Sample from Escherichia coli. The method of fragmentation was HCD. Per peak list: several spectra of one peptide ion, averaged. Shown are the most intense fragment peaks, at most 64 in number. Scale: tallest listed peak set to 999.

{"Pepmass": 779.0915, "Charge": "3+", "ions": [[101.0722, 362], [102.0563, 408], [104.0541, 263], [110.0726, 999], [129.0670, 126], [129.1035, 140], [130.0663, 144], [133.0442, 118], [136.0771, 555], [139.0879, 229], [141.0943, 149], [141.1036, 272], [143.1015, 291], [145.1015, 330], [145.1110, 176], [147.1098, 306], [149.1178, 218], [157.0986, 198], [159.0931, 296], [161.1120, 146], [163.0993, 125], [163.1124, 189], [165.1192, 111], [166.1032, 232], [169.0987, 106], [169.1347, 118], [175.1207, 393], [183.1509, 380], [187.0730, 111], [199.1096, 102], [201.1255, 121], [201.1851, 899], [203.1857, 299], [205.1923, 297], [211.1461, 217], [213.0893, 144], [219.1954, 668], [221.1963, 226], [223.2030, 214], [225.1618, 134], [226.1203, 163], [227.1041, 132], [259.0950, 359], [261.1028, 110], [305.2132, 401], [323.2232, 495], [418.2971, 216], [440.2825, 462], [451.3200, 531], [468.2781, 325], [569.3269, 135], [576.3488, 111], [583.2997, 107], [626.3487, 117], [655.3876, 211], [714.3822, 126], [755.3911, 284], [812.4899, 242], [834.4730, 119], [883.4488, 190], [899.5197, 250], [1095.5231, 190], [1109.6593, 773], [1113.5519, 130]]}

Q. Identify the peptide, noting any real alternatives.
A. (itraq8)-YTGEQETLPLSPQWILR
Conf.: almost certain, 99%

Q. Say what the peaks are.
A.
- 101.0722: immonium Q
- 102.0563: immonium E
- 136.0771: immonium Y
- 159.0931: immonium W
- 175.1207: y1
- 305.2132: tag ion
- 440.2825: a1
- 468.2781: b1
- 569.3269: b2
- 626.3487: b3
- 755.3911: b4
- 812.4899: y6
- 883.4488: b5
- 899.5197: y7
- 1095.5231: b7-H2O
- 1109.6593: y9
- 1113.5519: b7

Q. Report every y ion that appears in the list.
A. y1, y6, y7 and y9.

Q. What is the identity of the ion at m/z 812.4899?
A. m/z 812.4899 is due to y6, that is, the last 6 residues (PQWILR), charge 1+.

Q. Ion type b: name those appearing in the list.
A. b1, b2, b3, b4, b5 and b7.

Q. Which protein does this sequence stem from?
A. Putative Lon protease homolog (ycbZ, P75867), residues 278 to 294.